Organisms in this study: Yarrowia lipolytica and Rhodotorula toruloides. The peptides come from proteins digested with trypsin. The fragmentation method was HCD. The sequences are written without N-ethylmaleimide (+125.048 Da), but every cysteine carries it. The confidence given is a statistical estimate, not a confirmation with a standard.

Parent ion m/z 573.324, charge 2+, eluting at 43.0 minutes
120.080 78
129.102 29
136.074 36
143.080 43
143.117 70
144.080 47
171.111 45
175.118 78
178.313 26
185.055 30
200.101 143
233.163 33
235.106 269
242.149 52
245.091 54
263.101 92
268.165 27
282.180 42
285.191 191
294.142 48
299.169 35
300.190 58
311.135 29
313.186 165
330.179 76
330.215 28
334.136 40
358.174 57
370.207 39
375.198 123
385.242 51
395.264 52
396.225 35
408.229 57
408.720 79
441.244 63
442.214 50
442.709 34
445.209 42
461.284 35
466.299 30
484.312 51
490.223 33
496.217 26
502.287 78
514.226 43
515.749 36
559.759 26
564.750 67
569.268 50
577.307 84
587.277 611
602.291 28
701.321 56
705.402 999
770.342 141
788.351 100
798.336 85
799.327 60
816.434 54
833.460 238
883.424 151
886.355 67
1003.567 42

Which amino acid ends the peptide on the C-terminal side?
It is lysine (K).

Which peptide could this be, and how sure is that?
AAGLQPFTGRK (99%)

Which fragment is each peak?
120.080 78 F immonium
129.102 29 y1-H2O
136.074 36 unassigned
143.080 43 b2
143.117 70 unassigned
144.080 47 unassigned
171.111 45 unassigned
175.118 78 unassigned
178.313 26 unassigned
185.055 30 unassigned
200.101 143 b3
233.163 33 unassigned
235.106 269 unassigned
242.149 52 int(AGL)
245.091 54 unassigned
263.101 92 unassigned
268.165 27 unassigned
282.180 42 unassigned
285.191 191 a4
294.142 48 unassigned
299.169 35 int(GLQ)
300.190 58 unassigned
311.135 29 unassigned
313.186 165 b4
330.179 76 unassigned
330.215 28 unassigned
334.136 40 unassigned
358.174 57 unassigned
370.207 39 int(AGLQ)
375.198 123 unassigned
385.242 51 unassigned
395.264 52 unassigned
396.225 35 int(GLQP)
408.229 57 y7-H2O(2+)
408.720 79 y7-NH3(2+)
441.244 63 b5
442.214 50 unassigned
442.709 34 unassigned
445.209 42 unassigned
461.284 35 y4
466.299 30 unassigned
484.312 51 unassigned
490.223 33 unassigned
496.217 26 unassigned
502.287 78 y9(2+)
514.226 43 unassigned
515.749 36 unassigned
559.759 26 unassigned
564.750 67 unassigned
569.268 50 unassigned
577.307 84 unassigned
587.277 611 unassigned
602.291 28 unassigned
701.321 56 unassigned
705.402 999 y6
770.342 141 unassigned
788.351 100 unassigned
798.336 85 unassigned
799.327 60 unassigned
816.434 54 y7-NH3
833.460 238 y7
883.424 151 unassigned
886.355 67 unassigned
1003.567 42 y9

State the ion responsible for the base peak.
For m/z 705.402, the assignment is y6: the last 6 residues (PFTGRK), charge 1+.

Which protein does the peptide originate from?
RHTO0S30e00738g1_1 (RHTO0S_30e00738g, A0A061BRM7, Rhodotorula toruloides), residues 303 to 313; number of other genes with the same peptide: 3.

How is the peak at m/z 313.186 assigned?
It is b4 at m/z 313.186: the first 4 residues (AAGL), charge 1+.